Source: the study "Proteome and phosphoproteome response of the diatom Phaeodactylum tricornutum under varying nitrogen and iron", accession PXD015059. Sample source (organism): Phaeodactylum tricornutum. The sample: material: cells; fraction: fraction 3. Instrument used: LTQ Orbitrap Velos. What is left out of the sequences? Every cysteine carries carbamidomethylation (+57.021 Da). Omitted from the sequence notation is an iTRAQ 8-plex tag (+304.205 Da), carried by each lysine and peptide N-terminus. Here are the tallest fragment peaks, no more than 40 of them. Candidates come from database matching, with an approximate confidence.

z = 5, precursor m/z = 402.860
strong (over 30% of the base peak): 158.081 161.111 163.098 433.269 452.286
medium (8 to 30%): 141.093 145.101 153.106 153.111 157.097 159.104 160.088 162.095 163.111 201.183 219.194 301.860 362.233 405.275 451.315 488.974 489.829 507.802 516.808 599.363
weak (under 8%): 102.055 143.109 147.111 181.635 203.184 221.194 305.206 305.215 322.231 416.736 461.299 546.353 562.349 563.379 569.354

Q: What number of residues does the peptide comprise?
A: The peptide is 10 residues long.

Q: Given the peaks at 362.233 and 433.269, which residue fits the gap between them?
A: A difference of 71.036 is observed; it matches alanine (A), residue mass 71.037.

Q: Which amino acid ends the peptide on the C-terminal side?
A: That is lysine (K).

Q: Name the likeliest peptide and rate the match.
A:
1. GALKEPAQRK (firm, 98%)

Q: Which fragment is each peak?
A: 451.315 -> y1; 452.286 -> y5++; 301.860 -> y5+++; 516.808 -> y6++; 488.974 -> y7+++; 362.233 -> b1; 433.269 -> b2; 546.353 -> b3; 489.829 -> b4++; 507.802 -> y6-H2O++; 405.275 -> a2; 562.349 -> int(KE); 102.055 -> imm E; 305.215 -> cleaved tag